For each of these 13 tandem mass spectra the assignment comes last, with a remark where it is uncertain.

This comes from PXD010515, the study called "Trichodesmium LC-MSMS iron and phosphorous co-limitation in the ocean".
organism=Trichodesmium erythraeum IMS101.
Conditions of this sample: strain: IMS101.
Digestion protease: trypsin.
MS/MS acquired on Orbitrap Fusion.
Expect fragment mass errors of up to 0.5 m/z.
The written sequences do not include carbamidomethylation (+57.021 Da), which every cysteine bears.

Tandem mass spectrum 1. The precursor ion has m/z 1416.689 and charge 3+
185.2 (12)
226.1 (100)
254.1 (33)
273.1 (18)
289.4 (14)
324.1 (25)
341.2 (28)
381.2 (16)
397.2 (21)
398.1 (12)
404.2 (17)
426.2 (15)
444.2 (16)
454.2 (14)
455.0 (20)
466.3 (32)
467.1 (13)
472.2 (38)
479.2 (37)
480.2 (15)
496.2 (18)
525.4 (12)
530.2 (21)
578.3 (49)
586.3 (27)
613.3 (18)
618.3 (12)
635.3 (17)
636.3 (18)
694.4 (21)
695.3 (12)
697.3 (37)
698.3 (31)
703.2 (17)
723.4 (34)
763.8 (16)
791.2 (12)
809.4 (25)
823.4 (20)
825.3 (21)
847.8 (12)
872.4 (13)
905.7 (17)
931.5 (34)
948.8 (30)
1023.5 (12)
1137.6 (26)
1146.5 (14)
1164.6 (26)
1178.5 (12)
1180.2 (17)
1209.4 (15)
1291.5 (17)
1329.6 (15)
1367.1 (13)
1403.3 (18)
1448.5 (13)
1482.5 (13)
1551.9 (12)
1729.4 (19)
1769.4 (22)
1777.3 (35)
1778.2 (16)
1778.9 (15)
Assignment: MSPQPGVPPEEAGAAVAAESSTGTWTTVWTDLLTDLDRYK (tentative, 60%)
Fragment annotation:
m/z 426.2: b4-H2O
m/z 444.2: b4
m/z 466.3: y3
m/z 467.1: y3 13C
m/z 694.4: y5
m/z 695.3: y5 13C
m/z 697.3: b7
m/z 809.4: y6
m/z 1023.5: y8

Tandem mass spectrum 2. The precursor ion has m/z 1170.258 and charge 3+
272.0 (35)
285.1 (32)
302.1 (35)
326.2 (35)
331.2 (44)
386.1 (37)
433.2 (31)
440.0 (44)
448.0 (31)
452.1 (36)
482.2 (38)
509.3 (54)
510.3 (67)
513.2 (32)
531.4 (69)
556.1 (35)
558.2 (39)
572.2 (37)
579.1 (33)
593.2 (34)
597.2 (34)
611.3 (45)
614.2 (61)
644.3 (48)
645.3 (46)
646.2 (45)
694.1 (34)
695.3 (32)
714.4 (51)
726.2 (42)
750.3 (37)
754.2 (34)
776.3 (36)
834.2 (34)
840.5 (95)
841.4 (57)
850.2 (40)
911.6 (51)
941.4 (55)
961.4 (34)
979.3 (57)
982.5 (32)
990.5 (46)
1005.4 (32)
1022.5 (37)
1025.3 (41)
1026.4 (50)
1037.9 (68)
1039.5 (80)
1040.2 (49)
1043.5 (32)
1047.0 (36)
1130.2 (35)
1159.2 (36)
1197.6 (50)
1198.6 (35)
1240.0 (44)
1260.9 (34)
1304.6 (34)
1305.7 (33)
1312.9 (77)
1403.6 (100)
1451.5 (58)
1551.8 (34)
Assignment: DEIANALDHPDLVFITAGM[+15.9949]GGGTGTGAAPVIAEIAK (good, 90%)
Calculated mass: 3507.7555 Da | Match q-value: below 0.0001 | Stretches of unproven order: D1-A6, L7-H9, P10-L12, F14-T23, G24-T25, P29-V30, A32-E33, I34-K36
Fragment annotation:
m/z 331.2: y3
m/z 531.4: y5
m/z 614.2: b6
m/z 644.3: y6
m/z 840.5: y8
m/z 841.4: y8 13C
m/z 911.6: y9
m/z 979.3: b9
m/z 982.5: y10
m/z 1039.5: y11
m/z 1197.6: y13
m/z 1198.6: y13 13C
m/z 1304.6: b12
m/z 1305.7: b12 13C
m/z 1403.6: b13

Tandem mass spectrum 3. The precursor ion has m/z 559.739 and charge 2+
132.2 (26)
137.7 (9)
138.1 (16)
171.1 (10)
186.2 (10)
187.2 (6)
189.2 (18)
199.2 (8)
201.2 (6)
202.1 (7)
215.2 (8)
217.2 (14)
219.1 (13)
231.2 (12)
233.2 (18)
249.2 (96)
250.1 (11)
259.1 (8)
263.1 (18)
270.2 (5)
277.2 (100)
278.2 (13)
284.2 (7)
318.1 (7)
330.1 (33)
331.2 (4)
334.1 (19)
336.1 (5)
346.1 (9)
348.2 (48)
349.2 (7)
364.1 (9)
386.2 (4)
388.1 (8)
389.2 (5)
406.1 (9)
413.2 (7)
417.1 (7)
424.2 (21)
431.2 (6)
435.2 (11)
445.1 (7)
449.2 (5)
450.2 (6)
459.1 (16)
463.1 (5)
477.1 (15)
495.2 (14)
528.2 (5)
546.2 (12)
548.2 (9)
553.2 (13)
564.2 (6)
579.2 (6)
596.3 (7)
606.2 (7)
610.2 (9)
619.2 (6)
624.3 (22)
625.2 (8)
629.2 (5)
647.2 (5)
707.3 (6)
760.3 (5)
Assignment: FEFEAM[+15.9949]DTL (firm, 99%)
Calculated mass: 1117.4638 Da | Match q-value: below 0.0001 | Stretches of unproven order: F1-E2
Fragment annotation:
m/z 132.2: y1
m/z 233.2: y2
m/z 249.2: a2
m/z 259.1: b2-H2O
m/z 277.2: b2
m/z 330.1: y3-H2O
m/z 348.2: y3
m/z 406.1: b3-H2O
m/z 424.2: b3
m/z 477.1: y4-H2O
m/z 495.2: y4
m/z 548.2: y5-H2O
m/z 553.2: b4
m/z 596.3: a5
m/z 606.2: b5-H2O
m/z 624.3: b5
m/z 625.2: b5 13C

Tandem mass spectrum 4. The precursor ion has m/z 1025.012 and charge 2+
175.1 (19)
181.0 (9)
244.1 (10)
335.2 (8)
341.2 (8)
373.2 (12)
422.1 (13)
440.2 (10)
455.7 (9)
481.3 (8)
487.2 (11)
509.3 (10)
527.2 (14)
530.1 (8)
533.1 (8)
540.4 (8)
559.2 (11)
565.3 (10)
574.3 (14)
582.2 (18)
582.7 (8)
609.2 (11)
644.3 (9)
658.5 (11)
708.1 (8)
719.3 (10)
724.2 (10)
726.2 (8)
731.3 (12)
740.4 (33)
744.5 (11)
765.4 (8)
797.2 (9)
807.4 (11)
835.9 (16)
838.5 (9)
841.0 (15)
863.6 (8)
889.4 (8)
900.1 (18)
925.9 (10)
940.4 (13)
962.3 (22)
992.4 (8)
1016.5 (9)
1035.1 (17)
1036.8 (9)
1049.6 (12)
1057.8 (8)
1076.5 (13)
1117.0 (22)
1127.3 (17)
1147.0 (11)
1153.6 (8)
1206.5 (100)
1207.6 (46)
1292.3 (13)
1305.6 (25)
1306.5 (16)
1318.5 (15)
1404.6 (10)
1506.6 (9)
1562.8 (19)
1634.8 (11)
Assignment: TADQAGTVVPVEISVYEDR (good, 90%)
Calculated mass: 2048.0062 Da | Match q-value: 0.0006 | Stretches of unproven order: T1-A5, G6-T7, V11-V15, Y16-D18
Fragment annotation:
m/z 175.1: y1
m/z 487.2: b5
m/z 527.2: b6-NH3
m/z 565.3: y4-NH3
m/z 582.2: y4
m/z 726.2: b8-H2O
m/z 744.5: y13-H2O²⁺ or b8
m/z 940.4: b10
m/z 992.4: y8-H2O
m/z 1206.5: y10
m/z 1207.6: y10 13C
m/z 1305.6: y11
m/z 1306.5: y11 13C
m/z 1404.6: y12
m/z 1562.8: y14

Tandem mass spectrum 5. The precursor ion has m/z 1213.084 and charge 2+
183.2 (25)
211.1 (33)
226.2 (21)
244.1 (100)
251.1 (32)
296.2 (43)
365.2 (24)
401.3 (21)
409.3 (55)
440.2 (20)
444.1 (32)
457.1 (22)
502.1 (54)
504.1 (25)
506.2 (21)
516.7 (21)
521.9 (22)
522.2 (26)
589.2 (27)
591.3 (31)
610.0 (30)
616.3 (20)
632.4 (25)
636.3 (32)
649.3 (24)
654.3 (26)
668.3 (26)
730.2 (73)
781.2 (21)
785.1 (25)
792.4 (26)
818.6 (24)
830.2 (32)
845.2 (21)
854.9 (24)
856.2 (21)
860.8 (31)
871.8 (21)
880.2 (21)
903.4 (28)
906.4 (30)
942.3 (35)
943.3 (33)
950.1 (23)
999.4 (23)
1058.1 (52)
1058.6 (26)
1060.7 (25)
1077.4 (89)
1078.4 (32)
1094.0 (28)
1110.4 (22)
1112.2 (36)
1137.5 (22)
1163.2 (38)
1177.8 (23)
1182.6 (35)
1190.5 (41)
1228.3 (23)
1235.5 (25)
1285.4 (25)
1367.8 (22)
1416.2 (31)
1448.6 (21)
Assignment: IPPTINLDNPDPECDLDYVPK (good, 90%)
Calculated mass: 2424.1519 Da | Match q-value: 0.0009 | Stretches of unproven order: I1-P2, P3-T4, L7-D8, N9-D11, P12-D17, Y18-V19, P20-K21
Fragment annotation:
m/z 183.2: a2
m/z 211.1: b2
m/z 226.2: y2-H2O
m/z 244.1: y2
m/z 409.3: b4
m/z 506.2: y4
m/z 522.2: b5
m/z 636.3: b6
m/z 781.2: y13²⁺
m/z 1058.6: b10-NH3
m/z 1190.5: b11
m/z 1235.5: y10

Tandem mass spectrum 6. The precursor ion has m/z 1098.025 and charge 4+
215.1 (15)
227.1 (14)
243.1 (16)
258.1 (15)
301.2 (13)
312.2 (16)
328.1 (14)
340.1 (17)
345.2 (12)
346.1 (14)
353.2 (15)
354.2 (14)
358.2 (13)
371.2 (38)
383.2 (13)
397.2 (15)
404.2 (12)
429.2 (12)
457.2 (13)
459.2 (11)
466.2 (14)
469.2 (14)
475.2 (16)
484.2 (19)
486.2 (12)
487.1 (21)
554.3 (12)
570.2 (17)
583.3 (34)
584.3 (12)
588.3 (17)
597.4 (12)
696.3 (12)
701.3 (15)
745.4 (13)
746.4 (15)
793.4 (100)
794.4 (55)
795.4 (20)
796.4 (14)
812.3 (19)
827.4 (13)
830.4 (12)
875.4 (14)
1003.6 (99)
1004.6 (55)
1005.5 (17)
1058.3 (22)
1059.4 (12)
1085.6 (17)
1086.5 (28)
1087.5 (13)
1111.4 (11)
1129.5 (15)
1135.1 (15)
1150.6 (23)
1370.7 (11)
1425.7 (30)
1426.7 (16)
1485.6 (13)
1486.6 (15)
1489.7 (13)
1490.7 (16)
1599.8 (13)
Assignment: ELLSEEELDAVGAGDQGLM[+15.9949]FGFACNETPELM[+15.9949]PLPISLAHR (good, 90%)
Calculated mass: 4388.0651 Da | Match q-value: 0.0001 | Stretches of unproven order: E1-L2, L3-E6, L8-D9, V11-F20, G21-T27, P28-L30, P32-L33, S36-L37, H39-R40
Fragment annotation:
m/z 215.1: a2
m/z 243.1: b2
m/z 312.2: y2
m/z 328.1: a3
m/z 383.2: y3
m/z 397.2: y7²⁺
m/z 554.3: b5-H2O
m/z 583.3: y5
m/z 584.3: y5 13C
m/z 696.3: y6
m/z 701.3: b6
m/z 745.4: y13²⁺
m/z 793.4: y7
m/z 794.4: y7 13C
m/z 812.3: b7-H2O
m/z 830.4: b7
m/z 1003.6: y9
m/z 1004.6: y9 13C
m/z 1058.3: b9
m/z 1059.4: b9 13C
m/z 1111.4: b10-H2O or y31³⁺
m/z 1129.5: b10
m/z 1135.1: y20²⁺
m/z 1150.6: y10
m/z 1489.7: y13

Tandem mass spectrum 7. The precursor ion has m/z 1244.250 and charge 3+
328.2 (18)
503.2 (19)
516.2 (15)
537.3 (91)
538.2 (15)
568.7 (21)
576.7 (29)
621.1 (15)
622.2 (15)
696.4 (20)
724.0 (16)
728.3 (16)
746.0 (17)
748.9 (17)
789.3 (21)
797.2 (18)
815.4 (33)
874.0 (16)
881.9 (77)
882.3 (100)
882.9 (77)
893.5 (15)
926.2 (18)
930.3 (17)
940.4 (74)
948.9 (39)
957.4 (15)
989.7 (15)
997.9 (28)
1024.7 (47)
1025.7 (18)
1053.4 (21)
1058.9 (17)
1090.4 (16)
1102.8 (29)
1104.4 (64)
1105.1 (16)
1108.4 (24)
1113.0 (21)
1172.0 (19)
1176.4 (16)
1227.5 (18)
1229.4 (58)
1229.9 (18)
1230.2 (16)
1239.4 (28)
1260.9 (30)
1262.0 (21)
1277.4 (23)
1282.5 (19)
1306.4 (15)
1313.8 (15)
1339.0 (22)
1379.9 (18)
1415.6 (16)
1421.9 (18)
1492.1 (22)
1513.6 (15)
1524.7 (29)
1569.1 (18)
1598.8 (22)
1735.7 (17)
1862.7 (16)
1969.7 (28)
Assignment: FVTVPDRGPNGAPTDVDDDGENERPFALPDYQAR (tentative, 60%)
Fragment annotation:
m/z 516.2: a5
m/z 537.3: y4
m/z 538.2: y4 13C
m/z 815.4: b7
m/z 882.3: y15²⁺
m/z 957.4: b27³⁺
m/z 1104.4: y19²⁺
m/z 1260.9: y22²⁺
m/z 1277.4: b24²⁺
m/z 1492.1: b28²⁺
m/z 1524.7: b15

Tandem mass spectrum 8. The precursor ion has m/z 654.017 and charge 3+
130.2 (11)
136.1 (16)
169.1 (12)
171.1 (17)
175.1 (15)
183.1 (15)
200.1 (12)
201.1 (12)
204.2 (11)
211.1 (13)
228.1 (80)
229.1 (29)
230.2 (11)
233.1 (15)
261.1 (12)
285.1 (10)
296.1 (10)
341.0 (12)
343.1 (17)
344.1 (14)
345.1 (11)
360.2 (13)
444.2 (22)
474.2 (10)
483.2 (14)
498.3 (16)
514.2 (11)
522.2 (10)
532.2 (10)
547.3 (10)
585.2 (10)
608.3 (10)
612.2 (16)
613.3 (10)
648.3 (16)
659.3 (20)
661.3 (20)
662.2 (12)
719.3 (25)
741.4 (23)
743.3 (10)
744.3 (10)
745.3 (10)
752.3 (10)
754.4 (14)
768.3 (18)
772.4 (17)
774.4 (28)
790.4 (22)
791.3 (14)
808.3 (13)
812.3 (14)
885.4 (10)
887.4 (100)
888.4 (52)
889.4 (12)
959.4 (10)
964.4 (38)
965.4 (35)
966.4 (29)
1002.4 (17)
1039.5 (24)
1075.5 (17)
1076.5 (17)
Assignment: M[+15.9949]LVGQGGILSTPAASCIIR (firm, 99%)
Calculated mass: 1959.0282 Da | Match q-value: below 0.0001 | Stretches of unproven order: M1-L2, G4-G7, S10-T11, S15-I18
Fragment annotation:
m/z 175.1: y1
m/z 233.1: a2
m/z 261.1: b2
m/z 360.2: b3
m/z 444.2: y8²⁺
m/z 585.2: b6-NH3
m/z 612.2: b13-H2O²⁺
m/z 648.3: y5
m/z 659.3: b7
m/z 719.3: y6
m/z 744.3: a8
m/z 754.4: b8-H2O
m/z 790.4: y7
m/z 791.3: y7 13C
m/z 885.4: b9
m/z 887.4: y8
m/z 888.4: y8 13C
m/z 1075.5: y10

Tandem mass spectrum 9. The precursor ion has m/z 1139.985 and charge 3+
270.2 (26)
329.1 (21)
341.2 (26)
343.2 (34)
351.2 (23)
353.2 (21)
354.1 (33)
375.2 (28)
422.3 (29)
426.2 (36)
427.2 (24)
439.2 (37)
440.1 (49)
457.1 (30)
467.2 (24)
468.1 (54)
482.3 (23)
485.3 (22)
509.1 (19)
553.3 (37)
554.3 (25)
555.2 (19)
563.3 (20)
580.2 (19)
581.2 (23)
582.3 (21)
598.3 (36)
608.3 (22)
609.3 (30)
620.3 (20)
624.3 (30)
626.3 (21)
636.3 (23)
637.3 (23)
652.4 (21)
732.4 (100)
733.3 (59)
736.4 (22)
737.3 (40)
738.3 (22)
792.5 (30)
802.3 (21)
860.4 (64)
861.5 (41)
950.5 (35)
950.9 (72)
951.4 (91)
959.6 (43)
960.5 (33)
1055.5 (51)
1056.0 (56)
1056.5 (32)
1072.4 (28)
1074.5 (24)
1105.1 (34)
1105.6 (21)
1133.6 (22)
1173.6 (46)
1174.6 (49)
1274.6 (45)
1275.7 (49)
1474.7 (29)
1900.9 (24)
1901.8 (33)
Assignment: LGNSLIGVIINDVPLPAQETVTTLVKPFLEAR (good, 90%)
Calculated mass: 3416.9283 Da | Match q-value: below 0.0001 | Stretches of unproven order: L1-L5, G7-D12, P14-L15, P16-E19, T20-V21, T23-L24, P27-L29, E30-R32
Fragment annotation:
m/z 354.1: b4-H2O
m/z 375.2: y3
m/z 467.2: b5-H2O
m/z 485.3: b5
m/z 580.2: b6-H2O
m/z 581.2: b6-NH3
m/z 598.3: b6
m/z 637.3: b7-H2O
m/z 732.4: y6
m/z 733.3: y6 13C
m/z 736.4: b8-H2O
m/z 737.3: y20³⁺ or b8-NH3
m/z 860.4: y7
m/z 861.5: y7 13C
m/z 950.9: y17²⁺
m/z 959.6: y8
m/z 960.5: y8 13C
m/z 1056.0: y19²⁺
m/z 1105.1: y20²⁺
m/z 1173.6: y10
m/z 1274.6: y11
m/z 1474.7: y13

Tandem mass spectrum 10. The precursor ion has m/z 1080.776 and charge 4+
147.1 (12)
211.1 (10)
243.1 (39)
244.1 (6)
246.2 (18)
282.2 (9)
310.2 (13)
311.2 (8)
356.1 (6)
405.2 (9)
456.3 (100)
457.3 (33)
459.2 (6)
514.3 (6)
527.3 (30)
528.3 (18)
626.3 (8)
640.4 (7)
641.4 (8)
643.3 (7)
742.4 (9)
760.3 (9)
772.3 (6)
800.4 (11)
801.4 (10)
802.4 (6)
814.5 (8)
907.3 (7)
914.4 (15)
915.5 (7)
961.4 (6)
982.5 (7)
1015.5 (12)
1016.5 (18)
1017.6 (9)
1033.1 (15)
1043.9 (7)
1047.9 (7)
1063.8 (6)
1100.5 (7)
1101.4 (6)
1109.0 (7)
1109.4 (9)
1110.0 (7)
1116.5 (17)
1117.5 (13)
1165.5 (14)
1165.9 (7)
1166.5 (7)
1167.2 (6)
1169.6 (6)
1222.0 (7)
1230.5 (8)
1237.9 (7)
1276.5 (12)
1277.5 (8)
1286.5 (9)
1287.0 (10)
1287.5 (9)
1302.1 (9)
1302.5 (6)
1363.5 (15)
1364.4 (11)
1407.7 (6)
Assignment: GGQIGTFVVGVNHQDYKHEDYNIISNASCTTNCLAPIVK (good, 90%)
Calculated mass: 4319.0739 Da | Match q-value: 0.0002 | Stretches of unproven order: G1-Q3, G5-T6, F7-V8, V9-N22, I24-A27, P36-I37
Fragment annotation:
m/z 147.1: y1
m/z 243.1: b3
m/z 246.2: y2
m/z 356.1: b4
m/z 456.3: y4
m/z 457.3: y4 13C
m/z 514.3: b6
m/z 527.3: y5
m/z 640.4: y6
m/z 643.3: b7-H2O
m/z 742.4: b8-H2O
m/z 760.3: b8
m/z 800.4: y7
m/z 914.4: y8
m/z 915.5: y8 13C
m/z 1015.5: y9 or b11
m/z 1116.5: y10
m/z 1117.5: y10 13C
m/z 1230.5: b22²⁺
m/z 1276.5: y11
m/z 1287.0: b23²⁺
m/z 1363.5: y12
m/z 1364.4: y12 13C

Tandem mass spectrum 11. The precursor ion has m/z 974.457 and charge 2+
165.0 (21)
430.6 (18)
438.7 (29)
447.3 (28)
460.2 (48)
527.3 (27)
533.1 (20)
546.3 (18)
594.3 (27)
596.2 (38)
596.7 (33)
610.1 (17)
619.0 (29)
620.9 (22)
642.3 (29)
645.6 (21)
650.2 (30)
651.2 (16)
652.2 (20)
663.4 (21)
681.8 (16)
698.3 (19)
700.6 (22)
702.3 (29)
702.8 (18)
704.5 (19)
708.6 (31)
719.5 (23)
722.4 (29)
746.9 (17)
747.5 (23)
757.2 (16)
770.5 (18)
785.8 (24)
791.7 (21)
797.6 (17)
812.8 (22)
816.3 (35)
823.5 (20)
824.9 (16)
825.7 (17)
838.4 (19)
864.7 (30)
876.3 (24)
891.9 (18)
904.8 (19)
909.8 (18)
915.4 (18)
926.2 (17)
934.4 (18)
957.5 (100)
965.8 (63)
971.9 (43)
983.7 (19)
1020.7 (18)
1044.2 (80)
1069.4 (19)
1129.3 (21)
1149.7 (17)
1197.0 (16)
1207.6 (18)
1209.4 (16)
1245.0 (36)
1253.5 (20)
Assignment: IWGTSPDSIDTAEDRER (good, 95%)
Calculated mass: 1946.8970 Da | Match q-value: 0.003 | Stretches of unproven order: I1-W2, G3-S5, S8-I9, T11-A12, E13-D14, R15-R17
Fragment annotation:
m/z 460.2: y3
m/z 527.3: b5-H2O
m/z 596.2: y10²⁺
m/z 642.3: b6
m/z 702.3: y12²⁺
m/z 704.5: y5
m/z 757.2: b7
m/z 824.9: y15²⁺
m/z 876.3: y7
m/z 957.5: b9
m/z 965.8: parent-H2O²⁺

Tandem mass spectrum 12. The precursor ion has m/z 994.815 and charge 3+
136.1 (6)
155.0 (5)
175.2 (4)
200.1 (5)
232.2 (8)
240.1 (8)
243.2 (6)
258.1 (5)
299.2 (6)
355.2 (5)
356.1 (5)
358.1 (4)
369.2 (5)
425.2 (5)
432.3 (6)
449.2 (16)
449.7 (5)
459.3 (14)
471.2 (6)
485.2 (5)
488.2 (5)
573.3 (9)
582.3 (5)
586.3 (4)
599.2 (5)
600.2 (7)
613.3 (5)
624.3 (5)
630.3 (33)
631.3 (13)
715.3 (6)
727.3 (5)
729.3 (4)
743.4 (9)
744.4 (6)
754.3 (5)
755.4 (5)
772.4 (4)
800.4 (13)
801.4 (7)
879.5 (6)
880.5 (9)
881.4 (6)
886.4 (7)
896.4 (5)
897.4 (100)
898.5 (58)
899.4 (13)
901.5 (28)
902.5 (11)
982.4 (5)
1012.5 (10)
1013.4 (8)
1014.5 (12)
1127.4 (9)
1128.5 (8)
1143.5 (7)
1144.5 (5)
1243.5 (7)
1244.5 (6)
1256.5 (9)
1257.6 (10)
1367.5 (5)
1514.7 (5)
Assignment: QAVSESGLNLDELLEQEDDPGLGNGGLGR (firm, 99%)
Calculated mass: 2981.4214 Da | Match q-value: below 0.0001 | Stretches of unproven order: Q1-A2, S4-L8, L10-E12, L13-Q16, G25-L27
Fragment annotation:
m/z 175.2: y1
m/z 200.1: b2
m/z 232.2: y2
m/z 299.2: b3
m/z 369.2: b4-NH3
m/z 449.2: y10²⁺
m/z 459.3: y5
m/z 573.3: y6
m/z 630.3: y7
m/z 631.3: y7 13C
m/z 743.4: y8
m/z 754.3: b8-H2O
m/z 755.4: b8-NH3
m/z 772.4: b8
m/z 800.4: y9
m/z 801.4: y9 13C
m/z 879.5: y10-H2O
m/z 880.5: y10-NH3
m/z 886.4: b9
m/z 897.4: y10
m/z 898.5: y10 13C
m/z 982.4: b10-NH3
m/z 1012.5: y11
m/z 1013.4: y11 13C
m/z 1127.4: y12
m/z 1128.5: y12 13C
m/z 1243.5: b12
m/z 1244.5: b12 13C
m/z 1256.5: y13

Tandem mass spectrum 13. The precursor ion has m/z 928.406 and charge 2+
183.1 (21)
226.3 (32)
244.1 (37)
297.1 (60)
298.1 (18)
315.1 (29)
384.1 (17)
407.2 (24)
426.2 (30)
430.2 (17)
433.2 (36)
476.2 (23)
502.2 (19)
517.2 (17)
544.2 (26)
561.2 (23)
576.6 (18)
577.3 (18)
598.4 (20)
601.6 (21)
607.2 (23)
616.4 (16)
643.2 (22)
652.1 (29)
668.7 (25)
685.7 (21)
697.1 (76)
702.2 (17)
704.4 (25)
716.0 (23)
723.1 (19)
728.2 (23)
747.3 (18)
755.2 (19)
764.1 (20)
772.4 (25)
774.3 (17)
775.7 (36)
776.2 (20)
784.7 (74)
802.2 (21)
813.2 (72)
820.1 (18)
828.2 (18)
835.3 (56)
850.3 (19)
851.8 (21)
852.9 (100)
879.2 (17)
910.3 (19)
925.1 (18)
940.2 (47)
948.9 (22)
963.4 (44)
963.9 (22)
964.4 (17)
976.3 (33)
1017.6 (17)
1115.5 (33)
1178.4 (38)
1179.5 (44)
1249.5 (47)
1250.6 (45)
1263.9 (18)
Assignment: ATYWNCPCVPM[+15.9949]RER (tentative, 60%)
Fragment annotation:
m/z 607.2: y4
m/z 704.4: y5
m/z 963.4: y7
m/z 1249.5: b10
m/z 1250.6: b10 13C